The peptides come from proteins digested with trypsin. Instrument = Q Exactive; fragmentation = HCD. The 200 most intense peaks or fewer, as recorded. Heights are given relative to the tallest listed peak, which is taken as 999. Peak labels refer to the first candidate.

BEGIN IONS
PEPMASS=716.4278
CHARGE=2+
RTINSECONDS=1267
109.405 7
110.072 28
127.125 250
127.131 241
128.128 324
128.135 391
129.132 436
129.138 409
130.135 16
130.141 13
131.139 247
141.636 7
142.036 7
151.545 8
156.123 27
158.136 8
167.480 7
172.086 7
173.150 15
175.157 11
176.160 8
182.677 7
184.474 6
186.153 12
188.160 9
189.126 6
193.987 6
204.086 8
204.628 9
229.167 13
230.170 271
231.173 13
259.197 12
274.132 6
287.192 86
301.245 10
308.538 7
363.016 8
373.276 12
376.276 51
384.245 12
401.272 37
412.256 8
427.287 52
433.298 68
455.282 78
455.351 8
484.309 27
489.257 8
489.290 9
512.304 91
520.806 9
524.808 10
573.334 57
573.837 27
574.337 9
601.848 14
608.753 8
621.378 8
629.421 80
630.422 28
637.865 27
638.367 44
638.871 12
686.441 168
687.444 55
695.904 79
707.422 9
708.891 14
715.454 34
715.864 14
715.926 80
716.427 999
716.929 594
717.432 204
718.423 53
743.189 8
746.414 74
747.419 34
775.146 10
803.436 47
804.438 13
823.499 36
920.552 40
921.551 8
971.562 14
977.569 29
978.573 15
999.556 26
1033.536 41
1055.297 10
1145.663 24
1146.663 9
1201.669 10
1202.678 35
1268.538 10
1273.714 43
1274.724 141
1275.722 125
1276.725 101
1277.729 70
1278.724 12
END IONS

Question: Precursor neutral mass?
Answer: The expression (m/z − 1.00728) × 2 evaluates to 1430.841 Da.

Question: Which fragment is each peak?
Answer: 716.427: precursor++, 716.929: precursor++ isotope, 129.132: reporter ion, 129.138: reporter ion, 128.135: reporter ion, 128.128: reporter ion, 230.170: intact tag, 127.125: reporter ion, 131.139: reporter ion, 127.131: reporter ion, 717.432: precursor++ 2nd isotope, 686.441: y5, 512.304: b4, 287.192: b1, 629.421: y4, 455.282: b3, 746.414: b6, 433.298: y2, 573.334: y10++, 687.444: y5 isotope, 718.423: a6, 427.287: a3, 376.276: y1, 803.436: b7, 920.552: y7, 823.499: y6, 747.419: b6 isotope, 977.569: y8, 630.422: y4 isotope, 110.072: imm. H, 484.309: a4, 573.837: y10++ isotope, 999.556: b9, 1145.663: y10, 130.135: reporter ion, 978.573: y8 isotope, 971.562: a9, 804.438: b7 isotope, 231.173: intact tag isotope, 130.141: reporter ion, 384.245: b2, 259.197: a1, 524.808: y9++, 489.290: y8++, 574.337: y10++ 2nd isotope, 1146.663: y10 isotope, 707.422: precursor-H2O++, 921.551: y7 isotope, 412.256: y6++

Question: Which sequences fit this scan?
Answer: (+229.16)-GPAGPHGPVGK(+229.16)
Confidence: very strong